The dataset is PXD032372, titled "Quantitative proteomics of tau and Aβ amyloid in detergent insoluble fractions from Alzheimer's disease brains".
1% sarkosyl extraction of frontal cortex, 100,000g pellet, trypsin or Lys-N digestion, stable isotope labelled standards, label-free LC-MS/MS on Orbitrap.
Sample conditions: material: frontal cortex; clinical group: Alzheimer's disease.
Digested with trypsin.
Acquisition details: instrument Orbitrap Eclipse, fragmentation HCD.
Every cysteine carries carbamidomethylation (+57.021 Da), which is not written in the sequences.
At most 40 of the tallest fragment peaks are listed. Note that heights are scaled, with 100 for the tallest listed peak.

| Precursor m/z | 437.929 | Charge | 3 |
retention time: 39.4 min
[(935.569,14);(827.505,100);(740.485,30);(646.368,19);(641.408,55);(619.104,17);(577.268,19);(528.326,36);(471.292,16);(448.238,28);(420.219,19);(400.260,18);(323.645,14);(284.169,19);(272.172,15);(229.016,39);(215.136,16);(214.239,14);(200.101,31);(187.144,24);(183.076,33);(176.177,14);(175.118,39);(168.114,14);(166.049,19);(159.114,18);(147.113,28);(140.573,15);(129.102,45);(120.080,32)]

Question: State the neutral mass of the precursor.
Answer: By the relation M = (m/z − 1.00728) × 3, M is 1310.765 Da.

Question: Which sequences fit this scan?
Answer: AQATISVLQKPR 0.99

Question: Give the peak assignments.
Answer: 175.118 = y1, 272.172 = y2, 400.260 = y3, 528.326 = y4, 641.408 = y5, 740.485 = y6, 827.505 = y7, 200.101 = b2, 183.076 = b2-NH3, 187.144 = internal TI-CO, 215.136 = internal TI